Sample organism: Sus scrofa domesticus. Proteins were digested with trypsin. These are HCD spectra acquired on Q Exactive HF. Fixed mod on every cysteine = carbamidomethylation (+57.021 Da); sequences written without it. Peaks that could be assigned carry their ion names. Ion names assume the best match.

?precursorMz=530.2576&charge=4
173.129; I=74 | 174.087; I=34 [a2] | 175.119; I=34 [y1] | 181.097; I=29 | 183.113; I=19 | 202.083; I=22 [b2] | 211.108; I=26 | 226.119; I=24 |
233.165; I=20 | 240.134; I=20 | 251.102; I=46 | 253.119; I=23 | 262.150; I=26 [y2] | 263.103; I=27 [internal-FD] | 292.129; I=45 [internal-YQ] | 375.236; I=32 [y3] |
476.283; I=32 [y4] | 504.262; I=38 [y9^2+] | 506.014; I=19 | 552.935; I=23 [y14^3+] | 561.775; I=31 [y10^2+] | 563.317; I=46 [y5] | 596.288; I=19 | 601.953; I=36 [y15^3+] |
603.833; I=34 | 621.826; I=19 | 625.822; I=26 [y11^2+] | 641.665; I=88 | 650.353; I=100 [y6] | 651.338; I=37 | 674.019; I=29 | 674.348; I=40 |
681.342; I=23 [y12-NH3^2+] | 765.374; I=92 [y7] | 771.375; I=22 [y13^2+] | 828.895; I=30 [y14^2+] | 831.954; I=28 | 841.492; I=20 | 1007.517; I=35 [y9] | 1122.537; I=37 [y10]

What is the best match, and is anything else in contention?
NSLFDYQKN[+0.9840]NKDSSTLSR
How sure: highly likely
Alternatives: NSLFDYQKNN[+0.9840]KDSSTLSR (less likely)
The fragments leave the site open.

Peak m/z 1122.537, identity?
Identity of m/z 1122.537: y10 - the last 10 residues (NNKDSSTLSR), charge 1+.

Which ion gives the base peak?
Peak m/z 650.353 -> y6: the last 6 residues (SSTLSR), charge 1+.

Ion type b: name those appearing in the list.
b2.